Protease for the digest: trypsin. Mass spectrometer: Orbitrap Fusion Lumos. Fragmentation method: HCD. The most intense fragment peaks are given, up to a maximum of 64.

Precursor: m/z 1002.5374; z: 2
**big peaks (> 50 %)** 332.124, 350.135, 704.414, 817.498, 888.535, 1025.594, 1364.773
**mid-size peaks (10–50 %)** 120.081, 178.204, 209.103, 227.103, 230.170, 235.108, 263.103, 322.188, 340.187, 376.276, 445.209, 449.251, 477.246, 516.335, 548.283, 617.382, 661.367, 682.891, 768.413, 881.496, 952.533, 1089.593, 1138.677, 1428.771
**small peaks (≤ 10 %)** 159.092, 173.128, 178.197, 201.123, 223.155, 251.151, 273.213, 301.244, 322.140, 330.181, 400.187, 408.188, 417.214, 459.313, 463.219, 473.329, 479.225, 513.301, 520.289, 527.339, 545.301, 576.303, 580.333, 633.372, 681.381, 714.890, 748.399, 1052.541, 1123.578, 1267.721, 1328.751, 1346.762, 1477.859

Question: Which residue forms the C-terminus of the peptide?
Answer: Lysine, symbol K.

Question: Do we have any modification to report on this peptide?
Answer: Yes; oxidation on M15 and a TMT 6/10/11-plex tag on K16.

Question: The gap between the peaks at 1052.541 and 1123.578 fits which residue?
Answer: For a gap of 71.037, the match is alanine (A), with residue mass 71.037.

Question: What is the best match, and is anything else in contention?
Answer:
  DFSLLPELHALSTGM(ox)K(tmt) | near certain, 99%

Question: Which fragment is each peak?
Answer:
F immonium	120.081
tag ion	230.170
a2	235.108
b2	263.103
a3	322.140
internal LHA	322.188
b3-18	332.124
internal LPE	340.187
b3	350.135
y1	376.276
b4-18	445.209
y2-64	459.313
b4	463.219
internal PELH	477.246
y8-64(2+)	513.301
y3-64	516.335
y8(2+)	545.301
internal PELHA	548.283
b5	576.303
y3	580.333
y4-64	617.382
internal PELHAL	661.367
y4	681.381
y11-64(2+)	682.891
y5-64	704.414
y11(2+)	714.890
y5	768.413
y6-64	817.498
y6	881.496
y7-64	888.535
y7	952.533
y8-64	1025.594
b9	1052.541
y8	1089.593
b10	1123.578
y9-64	1138.677
y10-64	1267.721
y11-64	1364.773
y11	1428.771
y12-64	1477.859

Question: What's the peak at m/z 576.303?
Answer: m/z 576.303 is labelled b5, which refers to the first 5 residues (DFSLL), charge 1+.

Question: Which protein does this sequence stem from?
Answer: Peroxisomal acyl-coenzyme A oxidase 2 (Acox2, Q9QXD1), residues 379 to 394.